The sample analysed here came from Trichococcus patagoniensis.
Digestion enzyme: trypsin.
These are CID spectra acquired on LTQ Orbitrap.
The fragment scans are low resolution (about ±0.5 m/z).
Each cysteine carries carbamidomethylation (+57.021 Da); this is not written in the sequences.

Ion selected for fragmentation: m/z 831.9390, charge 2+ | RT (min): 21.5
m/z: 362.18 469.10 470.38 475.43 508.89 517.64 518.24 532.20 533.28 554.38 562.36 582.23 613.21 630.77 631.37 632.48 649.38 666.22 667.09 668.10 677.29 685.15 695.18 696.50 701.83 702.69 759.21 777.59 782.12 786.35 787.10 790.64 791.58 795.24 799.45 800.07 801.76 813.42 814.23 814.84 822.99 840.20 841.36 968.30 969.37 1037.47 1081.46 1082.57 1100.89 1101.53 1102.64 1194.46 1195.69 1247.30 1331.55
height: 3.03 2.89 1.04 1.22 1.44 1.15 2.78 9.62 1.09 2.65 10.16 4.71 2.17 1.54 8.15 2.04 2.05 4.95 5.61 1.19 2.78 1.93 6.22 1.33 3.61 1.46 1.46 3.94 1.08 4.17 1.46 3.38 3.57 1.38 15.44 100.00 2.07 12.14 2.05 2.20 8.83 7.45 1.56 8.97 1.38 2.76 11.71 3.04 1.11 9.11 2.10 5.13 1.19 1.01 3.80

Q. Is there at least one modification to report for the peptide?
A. Yes (oxidation on M1).

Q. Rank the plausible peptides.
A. M[Oxidation]LAHLLKYDTTQGR [firm]

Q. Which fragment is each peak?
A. {"y7": 840.20, "y8": 968.30, "y9": 1081.46, "y10": 1194.46, "y11": 1331.55, "y11++": 666.22, "y12++": 701.83, "b4": 469.10, "b5": 582.23, "b6": 695.18, "b9": 1101.53, "y9-H2O++": 532.20, "precursor-H2O++": 822.99, "y7 M+1": 841.36, "y9 M+1": 1082.57, "b9 M+1": 1102.64}

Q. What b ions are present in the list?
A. b4, b5, b6 and b9.